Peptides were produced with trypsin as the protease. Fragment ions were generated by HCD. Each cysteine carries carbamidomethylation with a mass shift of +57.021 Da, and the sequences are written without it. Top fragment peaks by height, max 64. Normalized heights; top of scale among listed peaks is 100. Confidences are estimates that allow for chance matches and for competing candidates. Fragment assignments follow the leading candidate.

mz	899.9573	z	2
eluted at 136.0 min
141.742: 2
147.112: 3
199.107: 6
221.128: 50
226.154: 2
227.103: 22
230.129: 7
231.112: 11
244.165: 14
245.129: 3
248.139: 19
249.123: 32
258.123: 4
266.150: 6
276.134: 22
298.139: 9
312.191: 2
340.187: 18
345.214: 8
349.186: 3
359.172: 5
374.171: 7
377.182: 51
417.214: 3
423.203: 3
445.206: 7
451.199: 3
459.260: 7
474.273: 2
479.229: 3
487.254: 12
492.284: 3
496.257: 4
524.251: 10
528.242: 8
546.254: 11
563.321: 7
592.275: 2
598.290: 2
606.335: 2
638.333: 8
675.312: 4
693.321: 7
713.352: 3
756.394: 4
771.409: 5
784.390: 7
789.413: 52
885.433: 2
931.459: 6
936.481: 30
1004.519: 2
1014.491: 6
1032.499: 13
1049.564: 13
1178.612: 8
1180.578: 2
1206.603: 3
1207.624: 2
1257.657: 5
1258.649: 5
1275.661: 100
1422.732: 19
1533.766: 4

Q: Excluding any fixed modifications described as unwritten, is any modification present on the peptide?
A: None.

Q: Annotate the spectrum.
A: y1+ +K 147.11, y2+ +P 244.17, y3+ +T 345.21, y4+ +F 492.28, y5+ +A 563.32, y7+ +PE 789.41, y8+ +F 936.48, y9+ +I 1049.56, y10+ +E 1178.61, y11+ +P 1275.66, y11++ 638.33, y12+ +F 1422.73, b2+ +TF 249.12, b3+ +Q 377.18, b4+ +F 524.25, y2-H2O+ 226.15, y4-H2O+ 474.27, y7-H2O+ 771.41, y11-H2O+ 1257.66, y13-NH3+ 1533.77, b2-H2O+ 231.11, b3-H2O+ 359.17, a2+ 221.13, a3+ 349.19, a4+ 496.26, int. TP 199.11, int. PE 227.10, int. FP 245.13, int. FQ-CO 248.14, int. FQ 276.13, int. PEA 298.14, int. PEI 340.19, int. FPE 374.17, int. AFTP 417.21, int. FQF 423.20, int. FPEA 445.21, int. FPEI 487.25, int. PEAFT 546.25, int. PEIFPE 713.35

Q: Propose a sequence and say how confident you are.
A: TFQFPEIFPEAFTPK - firm

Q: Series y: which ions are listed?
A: y1, y2, y3, y4, y5, y7, y8, y9, y10, y11 and y12.

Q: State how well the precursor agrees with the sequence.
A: The calculated m/z equals 899.9562; accordingly, the error equals +1.3 ppm.

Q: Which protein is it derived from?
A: Cytidine deaminase (B9G79_07005, A0A1Z3N7B8, Bdellovibrio bacteriovorus), residues 117 to 131.

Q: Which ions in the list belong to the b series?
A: b2, b3 and b4.